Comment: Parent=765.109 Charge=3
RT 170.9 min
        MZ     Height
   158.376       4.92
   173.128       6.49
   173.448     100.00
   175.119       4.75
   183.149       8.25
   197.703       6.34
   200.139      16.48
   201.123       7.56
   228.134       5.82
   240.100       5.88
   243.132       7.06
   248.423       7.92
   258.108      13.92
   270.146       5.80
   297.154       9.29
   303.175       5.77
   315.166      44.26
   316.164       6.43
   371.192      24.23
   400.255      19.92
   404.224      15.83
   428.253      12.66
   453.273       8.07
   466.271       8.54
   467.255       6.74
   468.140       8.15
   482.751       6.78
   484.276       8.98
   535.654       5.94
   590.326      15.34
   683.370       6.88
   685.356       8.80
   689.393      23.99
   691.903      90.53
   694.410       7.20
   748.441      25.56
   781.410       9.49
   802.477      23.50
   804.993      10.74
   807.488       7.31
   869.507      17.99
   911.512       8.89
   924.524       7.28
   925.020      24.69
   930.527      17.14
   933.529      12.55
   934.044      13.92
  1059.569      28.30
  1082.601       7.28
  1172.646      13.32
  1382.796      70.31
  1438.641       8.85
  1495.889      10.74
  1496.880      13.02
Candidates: {"ISNIQEILPLLEQIVK(cm)TGAR": "more likely than not"}
Explained peaks: 175.12: y1 | 303.18: y3 | 404.22: y4 | 590.33: y5 | 689.39: y6 | 802.48: y7 | 930.53: y8 | 1059.57: y9 | 1172.65: y10 | 1382.80: y12 | 691.90: y12^2+ | 1495.89: y13 | 748.44: y13^2+ | 804.99: y14^2+ | 869.51: y15^2+ | 933.53: y16^2+ | 201.12: b2 | 315.17: b3 | 428.25: b4 | 685.36: b6 | 911.51: b8 | 924.52: y16-18^2+ | 925.02: y16-17^2+ | 297.15: b3-18 | 781.41: b7-17 | 173.13: a2 | 400.26: a4 | 200.14: internal NI-28 | 228.13: internal NI | 243.13: internal EI | 258.11: internal QE | 371.19: internal IQE | 453.27: internal EILP | 484.28: internal IQEI | 694.41: internal PLLEQI | 1496.88: y13 M+1

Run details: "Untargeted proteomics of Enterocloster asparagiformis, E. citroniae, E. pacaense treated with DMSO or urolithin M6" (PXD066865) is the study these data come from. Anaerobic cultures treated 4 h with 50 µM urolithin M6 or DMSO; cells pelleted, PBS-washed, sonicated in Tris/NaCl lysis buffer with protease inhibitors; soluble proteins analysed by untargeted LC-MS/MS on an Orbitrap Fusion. Recorded for this sample: material: cell lysate; treatment: vehicle (DMSO); time: 4 h. Enzyme used for proteolysis: trypsin. The instrument in this experiment was Orbitrap Fusion.